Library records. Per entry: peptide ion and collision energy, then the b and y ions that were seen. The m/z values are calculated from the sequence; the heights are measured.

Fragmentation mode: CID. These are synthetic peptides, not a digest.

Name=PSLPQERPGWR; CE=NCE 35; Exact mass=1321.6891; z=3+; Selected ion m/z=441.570
m/z,Intensität,Zuordnung
1025.5276,1,y(8)
808.4312,1,b(7)
671.3736,11,y(5)
652.3301,3,b(6)
613.3254,1000,y(10)(2+)
569.8094,390,y(9)(2+)
523.2875,6,b(5)
515.2725,45,y(4)
513.2674,795,y(8)(2+)
481.7563,2,b(9)(2+)
464.7410,15,y(7)(2+)
453.2456,1,b(8)(2+)
418.2197,7,y(3)
404.7192,21,b(7)(2+)
400.7117,11,y(6)(2+)
395.2289,10,b(4)
361.1983,4,y(2)
336.1904,31,y(5)(2+)
298.1761,31,b(3)
258.1399,5,y(4)(2+)
185.0921,63,b(2)
181.1028,1,y(2)(2+)
175.1190,17,y(1)

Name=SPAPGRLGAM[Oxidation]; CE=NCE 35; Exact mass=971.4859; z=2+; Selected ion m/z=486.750
m/z,Intensität,Zuordnung
885.4611,1,y(9)
807.4471,44,b(9)
788.4083,176,y(8)
736.4100,13,b(8)
717.3712,1000,y(7)
679.3886,26,b(7)
620.3185,76,y(6)
566.3045,24,b(6)
563.2970,7,y(5)
443.2342,129,y(9)(2+)
410.2034,3,b(5)
407.1959,27,y(4)
404.2272,8,b(9)(2+)
394.7078,733,y(8)(2+)
359.1892,498,y(7)(2+)
353.1819,13,b(4)
340.1979,1,b(7)(2+)
294.1118,13,y(3)
282.1521,1,y(5)(2+)
256.1292,391,b(3)
237.0903,11,y(2)
185.0921,165,b(2)
166.0532,29,y(1)

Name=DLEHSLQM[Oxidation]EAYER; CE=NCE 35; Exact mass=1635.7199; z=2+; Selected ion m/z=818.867
m/z,Intensität,Zuordnung
1462.6155,117,b(12)
1408.6162,15,y(11)
1333.5729,69,b(11)
1279.5736,141,y(10)
1170.5095,151,b(10)
1142.5146,982,y(9)
1099.4724,153,b(9)
1055.4827,431,y(8)
970.4299,77,b(8)
942.3986,442,y(7)
823.3945,56,b(7)
814.3400,1,y(6)
761.3538,487,y(12)(2+)
731.8114,13,b(12)(2+)
704.8117,226,y(11)(2+)
695.3359,354,b(6)
667.3046,189,y(5)
667.2901,189,b(11)(2+)
640.2904,1000,y(10)(2+)
585.7584,9,b(10)(2+)
582.2518,301,b(5)
571.7610,22,y(9)(2+)
550.2399,9,b(9)(2+)
538.2620,284,y(4)
528.2449,9,y(8)(2+)
495.2198,328,b(4)
485.7186,13,b(8)(2+)
471.7029,13,y(7)(2+)
467.2249,258,y(3)
412.2009,5,b(7)(2+)
358.1609,15,b(3)
348.1716,13,b(6)(2+)
304.1616,45,y(2)

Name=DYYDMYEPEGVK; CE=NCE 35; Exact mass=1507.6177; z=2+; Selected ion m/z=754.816
m/z,Intensität,Zuordnung
1362.5194,154,b(11)
1263.4510,12,b(10)
1230.5347,308,y(10)
1206.4296,35,b(9)
1077.3870,7,b(8)
1067.4714,534,y(9)
980.3342,588,b(7)
952.4445,316,y(8)
851.2916,475,b(6)
821.4039,1000,y(7)
697.3027,29,y(11)(2+)
688.2283,483,b(5)
658.3406,782,y(6)
615.7710,234,y(10)(2+)
557.1878,204,b(4)
534.2393,3,y(9)(2+)
529.2980,974,y(5)
476.7259,6,y(8)(2+)
442.1609,117,b(3)
432.2453,12,y(4)
411.2056,8,y(7)(2+)
303.2027,48,y(3)
279.0975,161,b(2)
246.1812,4,y(2)

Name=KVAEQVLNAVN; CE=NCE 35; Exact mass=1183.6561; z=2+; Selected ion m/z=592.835
m/z,Intensität,Zuordnung
1056.5684,6,y(10)
1052.6099,144,b(10)
957.5000,28,y(9)
953.5414,159,b(9)
886.4629,9,y(8)
882.5043,81,b(8)
768.4614,156,b(7)
757.4203,17,y(7)
655.3774,97,b(6)
629.3617,16,y(6)
556.3090,48,b(5)
530.2933,41,y(5)
526.8086,1000,b(10)(2+)
477.2744,495,b(9)(2+)
441.7558,22,b(8)(2+)
428.2504,76,b(4)
417.2092,24,y(4)
328.1923,3,b(6)(2+)
303.1663,13,y(3)
299.2078,18,b(3)
232.1292,13,y(2)
228.1707,18,b(2)

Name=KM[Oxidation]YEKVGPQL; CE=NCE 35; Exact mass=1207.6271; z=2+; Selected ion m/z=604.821
m/z,Intensität,Zuordnung
1080.5394,942,y(9)
1077.5398,3,b(9)
949.4811,52,b(8)
933.5040,1000,y(8)
852.4284,118,b(7)
795.4069,241,b(6)
770.4407,297,y(7)
696.3385,136,b(5)
641.3981,286,y(6)
568.2436,136,b(4)
540.7733,328,y(9)(2+)
539.2735,146,b(9)(2+)
513.3031,176,y(5)
475.2442,108,b(8)(2+)
467.2556,29,y(8)(2+)
439.2010,48,b(3)
426.7178,7,b(7)(2+)
414.2347,271,y(4)
398.2071,7,b(6)(2+)
357.2133,240,y(3)
348.6729,7,b(5)(2+)
321.2027,17,y(6)(2+)
276.1376,118,b(2)
260.1605,41,y(2)

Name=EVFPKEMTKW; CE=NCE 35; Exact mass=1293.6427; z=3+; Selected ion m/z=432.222
m/z,Intensität,Zuordnung
962.4652,1,b(8)
822.4178,1,y(6)
730.3770,1,b(6)
694.3229,5,y(5)
601.3344,1,b(5)
583.3074,4,y(9)(2+)
565.2803,23,y(4)
545.7837,5,b(9)(2+)
533.7731,164,y(8)(2+)
460.2390,1000,y(7)(2+)
434.2398,5,y(3)
411.7126,77,y(6)(2+)
376.1867,7,b(3)
347.6651,5,y(5)(2+)
333.1921,5,y(2)
301.1708,1,b(5)(2+)
283.1438,11,y(4)(2+)
229.1183,7,b(2)
217.6235,3,y(3)(2+)
205.0972,20,y(1)
167.0997,1,y(2)(2+)